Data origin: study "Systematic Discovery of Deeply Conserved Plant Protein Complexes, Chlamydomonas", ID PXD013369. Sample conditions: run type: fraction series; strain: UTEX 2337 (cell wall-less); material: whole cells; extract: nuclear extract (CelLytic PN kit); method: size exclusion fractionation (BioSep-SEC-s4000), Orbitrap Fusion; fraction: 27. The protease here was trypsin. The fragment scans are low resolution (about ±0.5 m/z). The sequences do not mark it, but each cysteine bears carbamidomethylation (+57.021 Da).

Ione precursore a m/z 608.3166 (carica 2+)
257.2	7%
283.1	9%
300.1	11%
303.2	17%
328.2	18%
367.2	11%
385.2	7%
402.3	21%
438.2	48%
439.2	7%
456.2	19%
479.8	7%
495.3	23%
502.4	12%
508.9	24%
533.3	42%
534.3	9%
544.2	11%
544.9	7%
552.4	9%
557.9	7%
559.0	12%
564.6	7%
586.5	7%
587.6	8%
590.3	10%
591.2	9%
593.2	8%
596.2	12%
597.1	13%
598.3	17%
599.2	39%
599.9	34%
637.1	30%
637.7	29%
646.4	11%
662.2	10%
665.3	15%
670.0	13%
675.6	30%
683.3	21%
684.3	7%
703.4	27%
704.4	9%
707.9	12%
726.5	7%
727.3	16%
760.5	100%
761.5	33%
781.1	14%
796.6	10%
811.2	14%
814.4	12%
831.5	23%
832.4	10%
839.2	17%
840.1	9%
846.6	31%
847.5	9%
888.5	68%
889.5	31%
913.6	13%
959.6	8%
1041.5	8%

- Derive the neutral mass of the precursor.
  1214.619 Da, i.e. (m/z − 1.00728) × 2.

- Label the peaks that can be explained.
  303.2 = y2 +QR, 402.3 = y3 +V, 533.3 = y4 +M, 646.4 = y5 +I, 703.4 = y6 +G, 760.5 = y7 +G, 831.5 = y8 +A, 888.5 = y9 +G, 959.6 = y10 +A, 508.9 = y11(2+) +G, 257.2 = b4, 328.2 = b5 +A, 456.2 = b7 +GA, 683.3 = b10 +GGI, 814.4 = b11 +M, 913.6 = b12 +V, 1041.5 = b13 +Q, 367.2 = b6-H2O, 438.2 = b7-H2O, 495.3 = b8-H2O, 552.4 = b9-H2O, 665.3 = b10-H2O, 300.1 = a5, 599.2 = parent-H2O(2+), 439.2 = b7-H2O 13C, 534.3 = y4 13C, 684.3 = b10 13C, 704.4 = y6 13C, 761.5 = y7 13C, 832.4 = y8 13C, 889.5 = y9 13C

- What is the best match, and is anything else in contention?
  AGAGAGAGGIMVQR
Match confidence: very high, 99%

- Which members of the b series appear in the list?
  b4, b5, b7, b10, b11, b12 and b13.

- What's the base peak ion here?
  The peak at m/z 760.5 belongs to y7, i.e. the last 7 residues (GGIMVQR), charge 1+.